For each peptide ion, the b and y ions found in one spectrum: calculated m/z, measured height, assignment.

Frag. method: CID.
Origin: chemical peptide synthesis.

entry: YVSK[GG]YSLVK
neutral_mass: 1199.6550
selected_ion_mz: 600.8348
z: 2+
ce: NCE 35
mz, Rel. Int., Ion
246.181, 40, y_2
263.139, 160, b_2
305.184, 20, y_5++
350.171, 20, b_3
359.265, 50, y_3
426.253, 30, y_6++
446.297, 140, y_4
469.769, 609, y_7++
519.303, 100, y_8++
592.309, 160, b_4
609.361, 190, y_5
755.372, 70, b_5
842.404, 30, b_6
851.499, 70, y_6
938.531, 999, y_7
955.488, 60, b_7
1037.599, 30, y_8
1054.557, 220, b_8

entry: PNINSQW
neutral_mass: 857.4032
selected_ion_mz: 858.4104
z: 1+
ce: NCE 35
mz, Rel. Int., Ion
325.187, 180, b_3
333.156, 50, y_2
420.188, 20, y_3
439.230, 440, b_4
526.262, 270, b_5
534.231, 100, y_4
647.315, 140, y_5
654.321, 999, b_6
761.358, 40, y_6

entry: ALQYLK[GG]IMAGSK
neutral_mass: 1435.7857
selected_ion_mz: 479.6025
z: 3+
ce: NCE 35
mz, Rel. Int., Ion
147.113, 10, y_1
185.128, 180, b_2
234.145, 10, y_2
247.126, 40, y_5++
291.166, 130, y_3
303.668, 50, y_6++
313.187, 110, b_3
362.203, 300, y_4
416.240, 240, b_6++
424.737, 440, y_7++
472.782, 40, b_7++
493.244, 400, y_5
538.302, 70, b_8++
562.810, 450, y_9++
573.821, 50, b_9++
589.334, 270, b_5
602.331, 30, b_10++
606.328, 490, y_6
626.840, 999, y_10++
645.847, 20, b_11++
683.382, 80, y_11++
831.472, 60, b_6
848.466, 20, y_7
944.556, 40, b_7

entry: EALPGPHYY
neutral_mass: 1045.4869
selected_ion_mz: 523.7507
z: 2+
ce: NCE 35
mz, Rel. Int., Ion
182.081, 20, y_1
201.087, 70, b_2
314.171, 100, b_3
345.145, 10, y_2
367.169, 999, y_6++
423.711, 120, y_7++
433.214, 30, b_8++
579.256, 20, y_4
636.278, 100, y_5
733.330, 579, y_6
846.414, 30, y_7
865.420, 20, b_8